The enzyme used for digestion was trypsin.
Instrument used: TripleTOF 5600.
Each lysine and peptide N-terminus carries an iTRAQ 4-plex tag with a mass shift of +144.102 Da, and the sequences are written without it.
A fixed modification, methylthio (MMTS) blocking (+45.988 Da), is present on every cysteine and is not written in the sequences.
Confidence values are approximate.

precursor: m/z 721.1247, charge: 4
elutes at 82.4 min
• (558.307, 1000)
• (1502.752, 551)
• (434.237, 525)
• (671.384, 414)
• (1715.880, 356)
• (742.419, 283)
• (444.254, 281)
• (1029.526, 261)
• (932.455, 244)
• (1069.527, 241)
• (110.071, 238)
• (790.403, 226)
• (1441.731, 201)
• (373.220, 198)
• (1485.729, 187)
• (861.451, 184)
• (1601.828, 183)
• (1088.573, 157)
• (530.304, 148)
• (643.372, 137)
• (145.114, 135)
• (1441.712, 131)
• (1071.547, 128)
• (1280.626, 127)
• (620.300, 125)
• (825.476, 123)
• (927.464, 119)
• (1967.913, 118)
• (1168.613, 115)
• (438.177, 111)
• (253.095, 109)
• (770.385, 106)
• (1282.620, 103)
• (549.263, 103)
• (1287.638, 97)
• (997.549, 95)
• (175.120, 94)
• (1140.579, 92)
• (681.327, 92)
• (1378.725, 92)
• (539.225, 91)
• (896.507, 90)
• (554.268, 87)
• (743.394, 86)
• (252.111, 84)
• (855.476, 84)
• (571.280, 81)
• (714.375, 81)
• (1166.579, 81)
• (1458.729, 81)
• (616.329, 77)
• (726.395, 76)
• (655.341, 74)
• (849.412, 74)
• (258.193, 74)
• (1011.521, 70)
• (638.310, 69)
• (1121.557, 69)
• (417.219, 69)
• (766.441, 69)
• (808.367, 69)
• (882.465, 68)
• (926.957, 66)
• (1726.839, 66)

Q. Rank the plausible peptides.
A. IDANIATADHNVPTTDRAAGIADATSR
Conf.: 90%
Runners-up: n/a

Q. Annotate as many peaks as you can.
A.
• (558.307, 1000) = b4
• (1502.752, 551) = y15
• (434.237, 525) = y4
• (671.384, 414) = b5
• (1715.880, 356) = y17
• (742.419, 283) = b6
• (444.254, 281) = b3
• (1029.526, 261) = b9
• (932.455, 244) = ?
• (1069.527, 241) = ?
• (110.071, 238) = imm H
• (790.403, 226) = y8
• (1441.731, 201) = ?
• (373.220, 198) = b2
• (1485.729, 187) = y15-NH3
• (861.451, 184) = y9
• (1601.828, 183) = y16
• (1088.573, 157) = y11
• (530.304, 148) = a4
• (643.372, 137) = ?
• (145.114, 135) = ?
• (1441.712, 131) = ?
• (1071.547, 128) = y11-NH3
• (1280.626, 127) = b11
• (620.300, 125) = y6
• (825.476, 123) = ?
• (927.464, 119) = y18++ iso1
• (1967.913, 118) = ?
• (1168.613, 115) = ?
• (438.177, 111) = ?
• (253.095, 109) = ?
• (770.385, 106) = ?
• (1282.620, 103) = ?
• (549.263, 103) = y5
• (1287.638, 97) = y13-NH3
• (997.549, 95) = ?
• (175.120, 94) = y1
• (1140.579, 92) = ?
• (681.327, 92) = ?
• (1378.725, 92) = ?
• (539.225, 91) = ?
• (896.507, 90) = b8-H2O
• (554.268, 87) = ?
• (743.394, 86) = ?
• (252.111, 84) = int(HN)
• (855.476, 84) = ?
• (571.280, 81) = int(PTTDR)
• (714.375, 81) = ?
• (1166.579, 81) = b10
• (1458.729, 81) = b13-H2O
• (616.329, 77) = ?
• (726.395, 76) = ?
• (655.341, 74) = ?
• (849.412, 74) = ?
• (258.193, 74) = b1
• (1011.521, 70) = b9-H2O
• (638.310, 69) = ?
• (1121.557, 69) = ?
• (417.219, 69) = ?
• (766.441, 69) = ?
• (808.367, 69) = ?
• (882.465, 68) = ?
• (926.957, 66) = y18++
• (1726.839, 66) = ?

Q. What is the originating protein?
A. 3-isopropylmalate dehydratase large subunit (leuC, B5ENJ1), residues 55 to 81.

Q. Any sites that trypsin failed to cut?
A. The number of missed sites is 1: after R17.

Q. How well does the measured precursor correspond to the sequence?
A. The error is +8.6 ppm relative to the theoretical m/z of 721.1185.